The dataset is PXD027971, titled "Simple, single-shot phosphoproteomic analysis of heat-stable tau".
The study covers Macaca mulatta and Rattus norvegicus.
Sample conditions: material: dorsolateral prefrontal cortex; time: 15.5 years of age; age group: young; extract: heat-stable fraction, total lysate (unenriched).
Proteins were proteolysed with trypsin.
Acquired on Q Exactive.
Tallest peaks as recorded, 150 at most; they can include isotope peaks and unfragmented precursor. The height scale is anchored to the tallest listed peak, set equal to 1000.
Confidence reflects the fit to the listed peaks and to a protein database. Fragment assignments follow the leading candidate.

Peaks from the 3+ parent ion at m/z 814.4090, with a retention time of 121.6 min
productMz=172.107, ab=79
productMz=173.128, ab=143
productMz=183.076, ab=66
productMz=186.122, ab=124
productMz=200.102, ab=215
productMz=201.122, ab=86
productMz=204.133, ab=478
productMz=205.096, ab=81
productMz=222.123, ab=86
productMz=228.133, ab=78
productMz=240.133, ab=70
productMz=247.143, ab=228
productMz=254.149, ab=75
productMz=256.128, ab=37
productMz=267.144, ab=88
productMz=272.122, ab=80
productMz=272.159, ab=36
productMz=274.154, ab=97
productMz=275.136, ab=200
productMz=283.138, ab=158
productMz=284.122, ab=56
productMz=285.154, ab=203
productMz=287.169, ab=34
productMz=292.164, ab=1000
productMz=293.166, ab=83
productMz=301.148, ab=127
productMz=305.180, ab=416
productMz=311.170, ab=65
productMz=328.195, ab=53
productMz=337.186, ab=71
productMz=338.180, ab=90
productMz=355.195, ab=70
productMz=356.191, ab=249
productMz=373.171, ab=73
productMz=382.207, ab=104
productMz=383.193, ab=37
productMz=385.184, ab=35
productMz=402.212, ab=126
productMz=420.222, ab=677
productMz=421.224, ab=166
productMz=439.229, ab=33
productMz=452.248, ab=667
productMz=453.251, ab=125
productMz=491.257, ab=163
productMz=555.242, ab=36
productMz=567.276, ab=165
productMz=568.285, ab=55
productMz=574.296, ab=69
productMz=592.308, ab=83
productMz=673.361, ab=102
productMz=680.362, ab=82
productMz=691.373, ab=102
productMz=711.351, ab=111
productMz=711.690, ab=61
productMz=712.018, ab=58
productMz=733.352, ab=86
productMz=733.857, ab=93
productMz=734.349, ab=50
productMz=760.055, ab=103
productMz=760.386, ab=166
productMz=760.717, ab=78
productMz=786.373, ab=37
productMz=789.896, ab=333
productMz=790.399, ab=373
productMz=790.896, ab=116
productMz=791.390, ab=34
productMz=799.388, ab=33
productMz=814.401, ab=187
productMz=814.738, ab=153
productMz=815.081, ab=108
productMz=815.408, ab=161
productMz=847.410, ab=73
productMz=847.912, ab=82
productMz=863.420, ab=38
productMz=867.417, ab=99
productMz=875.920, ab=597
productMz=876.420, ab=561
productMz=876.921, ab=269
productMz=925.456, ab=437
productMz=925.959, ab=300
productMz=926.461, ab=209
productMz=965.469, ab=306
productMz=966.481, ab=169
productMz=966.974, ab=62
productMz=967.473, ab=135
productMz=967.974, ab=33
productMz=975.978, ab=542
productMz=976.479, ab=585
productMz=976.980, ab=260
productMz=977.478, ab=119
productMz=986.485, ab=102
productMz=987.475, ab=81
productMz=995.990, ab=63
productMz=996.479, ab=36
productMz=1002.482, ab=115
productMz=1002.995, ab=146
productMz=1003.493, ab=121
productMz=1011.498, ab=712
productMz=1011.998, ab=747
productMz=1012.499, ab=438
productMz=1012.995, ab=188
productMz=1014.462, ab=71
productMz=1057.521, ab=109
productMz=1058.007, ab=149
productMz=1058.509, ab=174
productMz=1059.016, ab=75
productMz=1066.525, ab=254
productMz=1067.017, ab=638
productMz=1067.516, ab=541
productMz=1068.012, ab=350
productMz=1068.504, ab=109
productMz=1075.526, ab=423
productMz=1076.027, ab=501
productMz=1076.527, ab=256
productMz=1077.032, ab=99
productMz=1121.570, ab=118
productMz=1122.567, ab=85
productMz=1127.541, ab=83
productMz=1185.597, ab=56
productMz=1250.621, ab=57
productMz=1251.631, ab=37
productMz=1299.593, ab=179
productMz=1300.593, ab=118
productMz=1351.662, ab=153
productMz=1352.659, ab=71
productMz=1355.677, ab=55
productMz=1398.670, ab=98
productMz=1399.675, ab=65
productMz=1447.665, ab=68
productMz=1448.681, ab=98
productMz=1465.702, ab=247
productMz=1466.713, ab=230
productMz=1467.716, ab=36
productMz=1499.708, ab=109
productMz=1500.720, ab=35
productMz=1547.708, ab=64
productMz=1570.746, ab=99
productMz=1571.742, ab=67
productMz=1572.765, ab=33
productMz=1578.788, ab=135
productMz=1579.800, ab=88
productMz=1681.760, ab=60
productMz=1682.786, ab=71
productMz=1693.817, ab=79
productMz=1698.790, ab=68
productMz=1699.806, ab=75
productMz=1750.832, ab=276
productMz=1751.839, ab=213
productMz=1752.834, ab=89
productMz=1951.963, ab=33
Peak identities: 292.164 -> b2 | 1011.998 -> y19^2 iso1 | 1011.498 -> y19^2 | 420.222 -> b3 | 452.248 -> y4 | 1067.017 -> y20-NH3^2 | 875.920 -> y16^2 | 976.479 -> y18^2 iso1 | 876.420 -> y16^2 iso1 | 975.978 -> y18^2 | 1067.516 -> y20-NH3^2 iso1 | 1076.027 -> y20^2 iso1 | 204.133 -> y2 | 1012.499 -> y19^2 iso2 | 925.456 -> y17^2 | 1075.526 -> y20^2 | 305.180 -> y3 | 790.399 -> y14^2 iso1 | 1068.012 -> y20-NH3^2 iso2 | 789.896 -> y14^2 | 965.469 -> y9 | 925.959 -> y17^2 iso1 | 1750.832 -> y16 | 876.921 -> y16^2 iso2 | 976.980 -> y18^2 iso2 | 1076.527 -> y20^2 iso2 | 1066.525 -> y20-H2O^2 | 1465.702 -> y13 | 1466.713 -> y13 iso1 | 200.102 -> internal-QA | 1751.839 -> y16 iso1 | 926.461 -> y17^2 iso2 | 275.136 -> b2-NH3 | 1012.995 -> y19^2 iso3 | 814.401 -> precursor^3 | 966.481 -> y9 iso1 | 421.224 -> b3 iso1 | 760.386 -> y21^3 iso1 | 567.276 -> y5 | 491.257 -> b4 | 283.138 -> internal-QAT-H2O | 814.738 -> precursor^3 iso1 | 1351.662 -> y12 | 173.128 -> internal-TV-CO | 1578.788 -> y14 | 301.148 -> internal-QAT | 402.212 -> b3-H2O | 453.251 -> y4 iso1 | 186.122 -> y2-H2O | 977.478 -> y18^2 iso3 | 1121.570 -> y10 | 790.896 -> y14^2 iso2 | 1002.482 -> y19-H2O^2 | 760.055 -> y21^3 | 691.373 -> b6 | 986.485 -> b18-H2O^2 | 673.361 -> b6-H2O | 1077.032 -> y20^2 iso3 | 1448.681 -> y13-NH3 | 274.154 -> b2-H2O | 733.857 -> y13^2 iso1 | 1752.834 -> y16 iso2 | 1579.800 -> y14 iso1 | 201.122 -> internal-TV | 733.352 -> y13^2 | 1122.567 -> y10 iso1 | 592.308 -> b5 | 293.166 -> b2 iso1 | 680.362 -> y6 | 847.912 -> y15^2 iso1 | 272.122 -> internal-VGD | 1693.817 -> y15 | 172.107 -> internal-QA-CO | 760.717 -> y21^3 iso2 | 228.133 -> internal-IN | 254.149 -> internal-ATV-H2O | 373.171 -> internal-TVGD | 847.410 -> y15^2 | 337.186 -> b6-H2O^2 | 1352.659 -> y12 iso1 | 574.296 -> b5-H2O | 1250.621 -> y11 | 328.195 -> internal-KQA | 863.420 -> b8 | 1251.631 -> y11 iso1 | 1467.716 -> y13 iso2 | 272.159 -> internal-ATV | 287.169 -> y3-H2O | 791.390 -> y14^2 iso3
Candidate peptides:
1. YKQATVGDINTERPGMLDFTGK	0.99
Share of listed intensity explained: 79%
Cleavages seen: 18 of 21
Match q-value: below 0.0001
From protein: Acyl-CoA-binding protein (DBI, A0A1D5QGH2)
Species: Macaca mulatta
Observed mass: 2440.205 Da
Order not fixed by the main ion series: P14-M16, G21-K22